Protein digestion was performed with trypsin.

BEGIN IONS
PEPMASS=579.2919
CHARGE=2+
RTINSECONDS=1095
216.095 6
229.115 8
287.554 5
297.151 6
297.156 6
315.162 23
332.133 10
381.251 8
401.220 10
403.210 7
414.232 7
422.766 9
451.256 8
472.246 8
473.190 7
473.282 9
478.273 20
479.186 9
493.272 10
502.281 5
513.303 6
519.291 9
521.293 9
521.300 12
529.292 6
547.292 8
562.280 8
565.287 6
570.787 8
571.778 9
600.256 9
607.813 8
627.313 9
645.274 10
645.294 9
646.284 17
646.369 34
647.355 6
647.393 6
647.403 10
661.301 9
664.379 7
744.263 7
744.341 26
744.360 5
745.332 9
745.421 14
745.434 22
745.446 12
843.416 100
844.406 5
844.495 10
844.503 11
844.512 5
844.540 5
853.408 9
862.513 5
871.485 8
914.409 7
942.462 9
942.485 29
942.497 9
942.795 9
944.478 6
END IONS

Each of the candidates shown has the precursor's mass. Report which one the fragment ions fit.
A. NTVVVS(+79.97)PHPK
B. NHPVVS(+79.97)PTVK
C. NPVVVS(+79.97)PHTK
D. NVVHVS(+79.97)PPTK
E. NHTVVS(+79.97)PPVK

A fits best.

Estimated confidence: secure, 99%
Fragment annotation:
216.095: b2
297.156: b3-H2O
315.162: b3
414.232: b4
473.282: y9-H3PO4 2+
478.273: y4
513.303: b5
547.292: y5-H3PO4
570.787: prec-NH3 2+
645.274: y5
646.369: y6-H3PO4
744.341: y6
745.434: y7-H3PO4
843.416: y7
844.503: y8-H3PO4
914.409: b8
942.485: y8